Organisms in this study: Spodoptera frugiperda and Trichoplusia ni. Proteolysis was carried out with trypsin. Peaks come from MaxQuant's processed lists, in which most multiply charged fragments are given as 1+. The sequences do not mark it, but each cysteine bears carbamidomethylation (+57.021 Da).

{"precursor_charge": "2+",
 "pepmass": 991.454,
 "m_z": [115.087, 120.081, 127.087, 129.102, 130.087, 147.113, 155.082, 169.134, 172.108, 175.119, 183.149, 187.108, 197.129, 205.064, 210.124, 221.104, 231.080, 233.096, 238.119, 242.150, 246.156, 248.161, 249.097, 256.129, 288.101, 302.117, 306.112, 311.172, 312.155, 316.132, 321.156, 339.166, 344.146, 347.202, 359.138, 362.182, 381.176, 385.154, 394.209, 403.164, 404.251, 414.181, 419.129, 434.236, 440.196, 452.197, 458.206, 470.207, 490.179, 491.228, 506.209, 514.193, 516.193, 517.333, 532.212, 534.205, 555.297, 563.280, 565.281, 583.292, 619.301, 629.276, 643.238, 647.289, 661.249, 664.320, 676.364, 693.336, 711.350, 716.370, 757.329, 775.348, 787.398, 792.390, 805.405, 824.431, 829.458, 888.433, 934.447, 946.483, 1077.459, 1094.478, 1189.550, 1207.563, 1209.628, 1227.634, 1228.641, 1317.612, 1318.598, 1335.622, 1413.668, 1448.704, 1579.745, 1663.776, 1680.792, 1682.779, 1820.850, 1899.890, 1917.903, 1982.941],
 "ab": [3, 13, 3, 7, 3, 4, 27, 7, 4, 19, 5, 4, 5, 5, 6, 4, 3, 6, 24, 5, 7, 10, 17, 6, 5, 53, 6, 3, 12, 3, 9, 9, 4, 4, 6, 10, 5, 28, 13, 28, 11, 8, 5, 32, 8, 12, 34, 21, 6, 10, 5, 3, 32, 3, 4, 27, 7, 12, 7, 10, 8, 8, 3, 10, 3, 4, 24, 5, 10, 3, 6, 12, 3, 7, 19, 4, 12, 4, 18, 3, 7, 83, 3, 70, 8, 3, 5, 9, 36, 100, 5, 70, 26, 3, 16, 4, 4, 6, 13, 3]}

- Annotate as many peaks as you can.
  175.119 [y1 +R], 246.156 [y2 +A], 347.202 [y3 +T], 434.236 [y4 +S], 563.280 [y5 +E], 676.364 [y6 +L], 805.405 [y7 +E], 934.447 [y8 +E], 1094.478 [y9 +C], 1207.563 [y10 +I], 1335.622 [y11 +Q], 1448.704 [y12 +I], 1579.745 [y13 +M], 1680.792 [y14 +T], 155.082 [b2 +PG], 302.117 [b3 +M[Oxidation]], 403.164 [b4 +T], 534.205 [b5 +M], 647.289 [b6 +I], 775.348 [b7 +Q], 888.433 [b8 +I], 787.398 [y7-H2O], 1077.459 [y9-NH3], 1189.550 [y10-H2O], 1317.612 [y11-H2O], 1318.598 [y11-NH3], 1663.776 [y14-NH3], 1820.850 [y16-CH4SO], 238.119 [b3-CH4SO], 339.166 [b4-CH4SO], 385.154 [b4-H2O], 470.207 [b5-CH4SO], 516.193 [b5-H2O], 583.292 [b6-CH4SO], 629.276 [b6-H2O], 711.350 [b7-CH4SO], 824.431 [b8-CH4SO], 127.087 [a2], 506.209 [a5], 205.064 [int GM[Oxidation]], 233.096 [int TM], 242.150 [int IQ], 288.101 [int GM[Oxidation]T-H2O], 306.112 [int GM[Oxidation]T]

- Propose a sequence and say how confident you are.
  PGM[Oxidation]TMIQICEELESTAR
Match confidence: strong, 95%

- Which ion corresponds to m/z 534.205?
  m/z 534.205 = b5; the first 5 residues (PGMTM), charge 1+.

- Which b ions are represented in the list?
  b2, b3, b4, b5, b6, b7 and b8.

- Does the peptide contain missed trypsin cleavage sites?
  None present.

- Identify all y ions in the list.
  y1, y2, y3, y4, y5, y6, y7, y8, y9, y10, y11, y12, y13 and y14.